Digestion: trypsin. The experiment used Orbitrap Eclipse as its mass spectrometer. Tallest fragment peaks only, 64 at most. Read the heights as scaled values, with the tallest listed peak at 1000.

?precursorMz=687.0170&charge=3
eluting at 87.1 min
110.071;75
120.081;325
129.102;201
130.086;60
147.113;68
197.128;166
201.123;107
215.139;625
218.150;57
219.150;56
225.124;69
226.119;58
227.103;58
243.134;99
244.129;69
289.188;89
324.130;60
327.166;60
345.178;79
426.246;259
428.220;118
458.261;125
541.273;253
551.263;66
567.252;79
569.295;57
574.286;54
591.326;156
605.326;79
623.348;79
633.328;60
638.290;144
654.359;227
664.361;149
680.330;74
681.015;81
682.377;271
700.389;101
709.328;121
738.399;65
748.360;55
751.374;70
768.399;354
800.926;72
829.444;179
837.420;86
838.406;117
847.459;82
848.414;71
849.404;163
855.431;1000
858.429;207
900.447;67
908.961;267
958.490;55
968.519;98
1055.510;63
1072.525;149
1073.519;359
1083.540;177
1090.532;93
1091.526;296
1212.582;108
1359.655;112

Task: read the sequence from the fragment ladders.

The neutral mass calculated from the precursor m/z 687.0170 and charge 3+ is 2058.029 Da.

y ions: C-terminus first, starting mass water plus a proton (19.018):
y1 147.113: +128.095 = K
y2 218.150: +71.037 = A
y3 289.188: +71.038 = A
y4 426.246: +137.058 = H
y5 541.273: +115.027 = D
y6 654.359: +113.086 = L/I
y7 768.399: +114.040 = N
y8 855.431: +87.032 = S
y9 968.519: +113.088 = L/I
y10 1083.540: +115.021 = D
y11 1212.582: +129.042 = maybe E
y12 1359.655: +147.073 = F
From the last y ion to the whole peptide (MH+): 699.38 = residues left unassigned

The b ladder begins at 1.007 (a proton) and is read from the N-terminus:
b2 243.134: +242.127 = possibly E + L/I, or K + N
b(n) 700.389: +457.255 = residues left unassigned
b(n) 847.459: +147.070 = F
b(n) 1091.526: +244.067 = possibly D + E

Together the steps give [gap 242.127][gap 457.255]F[gap 129.042]DLSNLDHAAK, with each open stretch written as its mass. Mass does not tell L from I, so L stands for either.

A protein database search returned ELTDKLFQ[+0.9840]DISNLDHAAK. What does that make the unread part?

242.127 Da is EL, whose residues add up to 242.127.
457.255 Da is TDKL, whose residues add up to 457.254.
129.042 Da is Q[+0.9840], whose residues add up to 129.043.
Its calculated mass is 2058.027 Da, and the precursor gives 2058.029.

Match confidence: near certain
Annotation: y1 +K (147.113), y2 +A (218.150), y3 +A (289.188), y4 +H (426.246), y5 +D (541.273), y6 +L (654.359), y7 +N (768.399), y8 +S (855.431), y8²⁺ (428.220), y9 +I (968.519), y10 +D (1083.540), y11 +Q[+0.9840] (1212.582), y12 +F (1359.655), y12²⁺ (680.330), y14²⁺ +KL (800.926), y15²⁺ +D (858.429), y16²⁺ +T (908.961), b2 +EL (243.134), b6 (700.389), b7 +F (847.459), b9 +Q[+0.9840]D (1091.526), y1-H2O (129.102), y1-NH3 (130.086), y2-NH3 (201.123), y7-NH3 (751.374), y8-H2O (837.420), y8-NH3 (838.406), y16-NH3²⁺ (900.447), b2-H2O (225.124), b5-H2O (569.295), b6-H2O (682.377), b7-H2O (829.444), b8-H2O (958.490), b9-H2O (1073.519), a2 (215.139), p-H2O³⁺ (681.015), int DK (244.129), int DHA (324.130), int TDK-H2O (327.166), int TDK (345.178), int LTDK (458.261), immonium H (110.071), immonium F (120.081)